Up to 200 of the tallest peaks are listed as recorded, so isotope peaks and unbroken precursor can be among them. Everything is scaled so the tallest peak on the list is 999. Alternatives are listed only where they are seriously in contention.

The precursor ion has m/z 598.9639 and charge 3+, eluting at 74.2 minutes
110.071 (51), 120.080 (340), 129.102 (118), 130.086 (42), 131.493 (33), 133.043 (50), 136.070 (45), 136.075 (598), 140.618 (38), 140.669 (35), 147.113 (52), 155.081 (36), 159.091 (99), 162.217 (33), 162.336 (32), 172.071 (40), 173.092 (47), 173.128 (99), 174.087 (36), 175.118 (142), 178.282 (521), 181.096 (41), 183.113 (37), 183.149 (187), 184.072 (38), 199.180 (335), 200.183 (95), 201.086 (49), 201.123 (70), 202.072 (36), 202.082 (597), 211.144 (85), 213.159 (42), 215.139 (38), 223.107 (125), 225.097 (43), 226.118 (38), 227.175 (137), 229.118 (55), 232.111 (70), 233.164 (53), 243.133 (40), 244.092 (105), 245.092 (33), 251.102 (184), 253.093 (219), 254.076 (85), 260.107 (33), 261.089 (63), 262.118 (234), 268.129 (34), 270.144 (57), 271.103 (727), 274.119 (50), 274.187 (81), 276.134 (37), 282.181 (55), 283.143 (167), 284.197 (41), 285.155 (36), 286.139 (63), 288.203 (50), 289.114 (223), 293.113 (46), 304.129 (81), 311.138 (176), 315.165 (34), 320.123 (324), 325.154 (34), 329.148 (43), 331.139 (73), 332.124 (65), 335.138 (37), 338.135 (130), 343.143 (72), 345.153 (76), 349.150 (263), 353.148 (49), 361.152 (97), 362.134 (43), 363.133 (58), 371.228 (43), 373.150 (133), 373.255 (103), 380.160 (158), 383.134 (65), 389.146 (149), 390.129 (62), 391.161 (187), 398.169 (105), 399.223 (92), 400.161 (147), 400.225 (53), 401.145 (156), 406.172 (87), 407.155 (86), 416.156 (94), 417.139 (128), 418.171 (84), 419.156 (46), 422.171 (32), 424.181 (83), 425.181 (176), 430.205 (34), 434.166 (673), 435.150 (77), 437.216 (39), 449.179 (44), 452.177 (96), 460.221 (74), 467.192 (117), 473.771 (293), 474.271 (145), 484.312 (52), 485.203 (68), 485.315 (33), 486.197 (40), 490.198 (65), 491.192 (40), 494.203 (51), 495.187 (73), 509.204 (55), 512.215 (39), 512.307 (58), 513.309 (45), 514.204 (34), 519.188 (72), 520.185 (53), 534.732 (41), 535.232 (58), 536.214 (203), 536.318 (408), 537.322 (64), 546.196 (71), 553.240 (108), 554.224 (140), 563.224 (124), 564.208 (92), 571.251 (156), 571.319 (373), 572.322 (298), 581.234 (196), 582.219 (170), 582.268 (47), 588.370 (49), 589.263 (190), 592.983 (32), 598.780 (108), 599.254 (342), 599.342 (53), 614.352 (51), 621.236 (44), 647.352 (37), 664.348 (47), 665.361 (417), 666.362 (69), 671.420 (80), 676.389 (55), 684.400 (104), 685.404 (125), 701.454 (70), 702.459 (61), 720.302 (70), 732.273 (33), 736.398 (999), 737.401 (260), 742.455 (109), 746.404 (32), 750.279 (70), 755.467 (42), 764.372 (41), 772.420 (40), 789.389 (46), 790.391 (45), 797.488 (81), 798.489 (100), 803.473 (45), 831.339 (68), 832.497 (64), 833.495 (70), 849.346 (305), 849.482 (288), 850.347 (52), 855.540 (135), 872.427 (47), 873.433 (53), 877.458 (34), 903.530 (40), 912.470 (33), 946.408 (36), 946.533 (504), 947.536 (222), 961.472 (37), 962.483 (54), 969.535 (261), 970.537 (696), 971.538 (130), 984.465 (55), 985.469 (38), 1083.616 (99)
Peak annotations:
y1 175.12
y2 274.19
y3 373.26
y4 536.32
y5 665.36
y6 736.40
y7 849.48
y8 946.53
y8^2 473.77
b2 201.12
b3 361.15
b4 460.22
b5 589.26
b6 720.30
b7 849.35
y5-H2O 647.35
b2-H2O 183.11
b3-H2O 343.14
b5-H2O 571.25
b7-H2O 831.34
a2 173.13
internal PLA 282.18
internal C[+57.0215]VE 389.15
internal EME 390.13
internal TC[+57.0215]VE 490.20
internal C[+57.0215]VEM 520.19
imm(C(cam)) 133.04
imm(Y) 136.08
y8^2 13C 474.27
y4 13C 537.32
y5 13C 666.36
y6 13C 737.40
b7 13C 850.35
y8 13C 947.54
Proposed sequence: VTC[+57.0215]VEMEPLAEYVVR, 99%
PTMs: carbamidomethylation on C3; Calculated mass: 1793.8692 Da; Error: +0.4 ppm; Bonds covered: 13 of 14; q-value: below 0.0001; Source protein: Receptor-type tyrosine-protein phosphatase kappa (PTPRK, Q15262); Protein's organism: Homo sapiens; Residues the ladder does not order: V1-T2

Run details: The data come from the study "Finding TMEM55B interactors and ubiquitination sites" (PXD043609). The specimen is from Homo sapiens. Protease for the digest: trypsin. The measurements used Orbitrap Fusion Lumos as the mass spectrometer and HCD for fragmentation.